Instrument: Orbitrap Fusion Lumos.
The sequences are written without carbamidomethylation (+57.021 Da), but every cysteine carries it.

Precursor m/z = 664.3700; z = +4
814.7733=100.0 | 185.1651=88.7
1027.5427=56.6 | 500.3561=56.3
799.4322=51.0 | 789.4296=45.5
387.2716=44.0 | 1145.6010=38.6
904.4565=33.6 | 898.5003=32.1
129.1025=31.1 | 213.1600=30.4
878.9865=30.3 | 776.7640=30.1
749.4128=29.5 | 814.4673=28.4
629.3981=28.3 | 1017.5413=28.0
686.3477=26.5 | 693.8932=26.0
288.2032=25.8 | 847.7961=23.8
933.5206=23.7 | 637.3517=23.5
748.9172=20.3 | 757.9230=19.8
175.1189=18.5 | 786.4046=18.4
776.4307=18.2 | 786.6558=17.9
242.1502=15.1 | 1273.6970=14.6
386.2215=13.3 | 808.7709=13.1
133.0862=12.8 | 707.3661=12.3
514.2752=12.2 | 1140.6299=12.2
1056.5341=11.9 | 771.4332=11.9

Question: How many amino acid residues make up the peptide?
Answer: It has 22 residues.

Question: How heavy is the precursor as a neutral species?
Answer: M = (m/z − 1.00728) × 4 = 2653.451 Da.

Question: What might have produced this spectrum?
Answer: LVDSRDIVELQLKQLDCELVIR (prob. 99%)

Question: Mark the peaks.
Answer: y1 175.1189, y2 288.2032, y3 387.2716, y4 500.3561, y5 629.3981, y6 789.4296, y7 904.4565, y8 1017.5413, y9 1145.6010, y10 1273.6970, y10^2+ 637.3517, y11^2+ 693.8932, y12^2+ 757.9230, y13^2+ 814.4673, y14^2+ 878.9865, y19^3+ 776.4307, y20^3+ 814.7733, y21^3+ 847.7961, b2 213.1600, b6 686.3477, b7 799.4322, b8 898.5003, b9 1027.5427, b9^2+ 514.2752, b10 1140.6299, b16^2+ 933.5206, y12-18^2+ 748.9172, y12-17^2+ 749.4128, a2 185.1651, a7 771.4332, internal LQ 242.1502, y19^3+ iso1 776.7640